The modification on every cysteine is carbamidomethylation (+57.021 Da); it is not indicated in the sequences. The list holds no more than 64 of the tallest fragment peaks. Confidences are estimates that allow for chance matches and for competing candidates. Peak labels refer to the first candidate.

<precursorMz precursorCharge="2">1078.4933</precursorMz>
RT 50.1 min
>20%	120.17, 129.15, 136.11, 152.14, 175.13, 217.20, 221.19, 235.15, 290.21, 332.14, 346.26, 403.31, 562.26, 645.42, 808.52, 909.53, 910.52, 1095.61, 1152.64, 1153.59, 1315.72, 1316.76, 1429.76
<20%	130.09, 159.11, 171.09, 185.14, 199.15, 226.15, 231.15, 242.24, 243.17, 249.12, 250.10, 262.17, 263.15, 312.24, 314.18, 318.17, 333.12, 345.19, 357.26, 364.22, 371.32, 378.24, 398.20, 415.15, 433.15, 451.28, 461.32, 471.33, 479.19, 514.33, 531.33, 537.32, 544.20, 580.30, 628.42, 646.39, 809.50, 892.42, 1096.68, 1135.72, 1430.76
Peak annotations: y1 175.13; y2 290.21; y3 403.31; y4 531.33; y5 645.42; y6 808.52; y7 909.53; y8 1095.61; y9 1152.64; y10 1315.72; y11 1429.76; b2 217.20; b3 332.14; b4 479.19; b5 580.30; y4-NH3 514.33; y5-NH3 628.42; y7-NH3 892.42; b2-H2O 199.15; b3-H2O 314.18; b4-H2O 461.32; b5-H2O 562.26; a4 451.28; immonium F 120.17; immonium Y 136.11; immonium W 159.11; y5 M+1 646.39; y6 M+1 809.50; y7 M+1 910.52; y8 M+1 1096.68; y9 M+1 1153.59; y10 M+1 1316.76; y11 M+1 1430.76
Match: TDDFTFNYGWTYNKLDR - 99%
PTMs: none; Chemical formula: C99H134N24O31; Monoisotopic mass: 2154.9647 Da; Explained intensity: 64%; Bonds covered: 15 of 16; Source protein: Outer membrane protein assembly factor BamA (bamA, P0A942); Protein positions: 567-583; Species: Escherichia coli; Order not shown by the fragments: T1-D2

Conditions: Derived from Escherichia coli. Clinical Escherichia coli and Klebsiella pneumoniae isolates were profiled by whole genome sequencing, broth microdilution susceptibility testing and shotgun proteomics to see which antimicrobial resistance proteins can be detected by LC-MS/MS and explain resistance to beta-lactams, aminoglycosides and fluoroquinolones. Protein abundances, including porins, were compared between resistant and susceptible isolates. The sample: material: cell pellet; medium: Mueller-Hinton II broth; time: overnight culture. The protein sample was treated with trypsin for digestion. The spectra come from Orbitrap Fusion Lumos, and fragmentation was by HCD. Fragment m/z values are accurate only to about 0.5.